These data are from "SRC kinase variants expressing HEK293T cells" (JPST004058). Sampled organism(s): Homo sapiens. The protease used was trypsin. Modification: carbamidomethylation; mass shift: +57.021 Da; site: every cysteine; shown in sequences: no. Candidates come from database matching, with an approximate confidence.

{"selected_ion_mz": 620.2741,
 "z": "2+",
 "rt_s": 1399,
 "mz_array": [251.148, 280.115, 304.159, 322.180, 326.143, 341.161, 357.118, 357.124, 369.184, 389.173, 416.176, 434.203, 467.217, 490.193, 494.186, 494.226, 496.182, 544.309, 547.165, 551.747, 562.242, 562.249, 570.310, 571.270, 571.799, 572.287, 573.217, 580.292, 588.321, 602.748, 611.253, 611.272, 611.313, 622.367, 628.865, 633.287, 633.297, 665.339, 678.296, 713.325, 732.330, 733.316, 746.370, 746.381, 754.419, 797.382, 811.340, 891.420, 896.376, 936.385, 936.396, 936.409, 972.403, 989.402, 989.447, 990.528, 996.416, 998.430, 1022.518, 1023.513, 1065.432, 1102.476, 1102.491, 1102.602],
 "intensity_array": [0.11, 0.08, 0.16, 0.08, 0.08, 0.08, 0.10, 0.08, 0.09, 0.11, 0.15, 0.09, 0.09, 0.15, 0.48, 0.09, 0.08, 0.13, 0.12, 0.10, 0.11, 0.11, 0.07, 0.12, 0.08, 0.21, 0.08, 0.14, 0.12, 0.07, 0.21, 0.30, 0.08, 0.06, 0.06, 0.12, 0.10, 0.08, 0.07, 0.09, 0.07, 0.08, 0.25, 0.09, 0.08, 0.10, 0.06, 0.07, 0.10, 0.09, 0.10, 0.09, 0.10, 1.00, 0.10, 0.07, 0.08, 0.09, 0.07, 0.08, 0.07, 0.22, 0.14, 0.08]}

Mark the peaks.
304.16: y2 +ER; 562.25: y4 +EE; 633.29: y5 +A; 746.37: y6 +L; 989.40: y7 +Y[Phospho]; 1102.48: y8 +L; 551.75: y8++; 251.15: b2 +HL; 494.19: b3 +Y[Phospho]; 678.30: b5 +LA; 936.39: b7 +EE; 1065.43: b8 +E; 416.18: y3-NH3; 611.27: precursor-H2O++; 357.12: internal LY[Phospho]

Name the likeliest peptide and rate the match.
  HLY[Phospho]LAEEER | 0.99

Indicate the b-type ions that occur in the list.
b2, b3, b5, b7 and b8.

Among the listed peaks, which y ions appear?
y2, y4, y5, y6, y7 and y8.

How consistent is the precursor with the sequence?
From the calculated m/z, 620.2739, an error of +0.3 ppm follows.